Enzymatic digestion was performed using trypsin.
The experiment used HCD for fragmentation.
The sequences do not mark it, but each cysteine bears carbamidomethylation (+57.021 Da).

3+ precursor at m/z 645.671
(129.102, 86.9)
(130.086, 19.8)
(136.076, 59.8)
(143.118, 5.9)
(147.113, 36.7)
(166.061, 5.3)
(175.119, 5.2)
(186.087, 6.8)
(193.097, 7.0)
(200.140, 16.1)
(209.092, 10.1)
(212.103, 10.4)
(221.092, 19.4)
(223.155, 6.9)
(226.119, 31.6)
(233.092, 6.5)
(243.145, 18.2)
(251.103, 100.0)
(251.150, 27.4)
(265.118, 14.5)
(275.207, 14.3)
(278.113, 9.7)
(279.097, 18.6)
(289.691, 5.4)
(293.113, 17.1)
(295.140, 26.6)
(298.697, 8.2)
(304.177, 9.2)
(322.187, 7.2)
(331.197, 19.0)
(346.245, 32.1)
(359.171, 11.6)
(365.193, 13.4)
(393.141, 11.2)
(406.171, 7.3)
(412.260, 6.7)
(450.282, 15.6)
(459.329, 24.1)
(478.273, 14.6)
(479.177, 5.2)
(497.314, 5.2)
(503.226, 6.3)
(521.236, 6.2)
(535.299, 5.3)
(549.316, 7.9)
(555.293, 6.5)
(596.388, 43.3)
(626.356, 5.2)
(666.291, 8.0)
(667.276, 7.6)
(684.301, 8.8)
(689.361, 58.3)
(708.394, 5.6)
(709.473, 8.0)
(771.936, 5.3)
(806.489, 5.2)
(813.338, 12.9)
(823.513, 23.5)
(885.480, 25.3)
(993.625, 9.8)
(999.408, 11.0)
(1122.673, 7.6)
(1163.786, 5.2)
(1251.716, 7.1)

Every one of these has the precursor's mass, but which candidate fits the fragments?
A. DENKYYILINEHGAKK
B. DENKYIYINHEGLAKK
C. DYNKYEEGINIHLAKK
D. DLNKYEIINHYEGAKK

Choice C, DYNKYEEGINIHLAKK.

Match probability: 99%
Interpreted peaks: 129.102 (y1-H2O+), 130.086 (y1-NH3+), 136.076 (Y immonium), 147.113 (y1+), 200.140 (internal AK), 223.155 (internal IH-CO), 243.145 (internal NK), 251.103 (a2+), 251.150 (internal IH), 265.118 (internal YE-CO), 275.207 (y2+), 278.113 (internal YN), 279.097 (b2+), 293.113 (internal YE), 298.697 (y5++), 322.187 (internal HLA), 346.245 (y3+), 365.193 (internal NIH), 393.141 (b3+), 412.260 (y7++), 450.282 (internal HLAK), 459.329 (y4+), 479.177 (internal YEEG), 497.314 (y9++), 503.226 (b4-H2O+), 521.236 (b4+), 596.388 (y5+), 626.356 (y11++), 666.291 (b5-H2O+), 667.276 (b5-NH3+), 684.301 (b5+), 709.473 (y6+), 771.936 (y13++), 806.489 (y7-NH3+), 813.338 (b6+), 823.513 (y7+), 993.625 (y9+), 999.408 (b8+), 1122.673 (y10+), 1251.716 (y11+)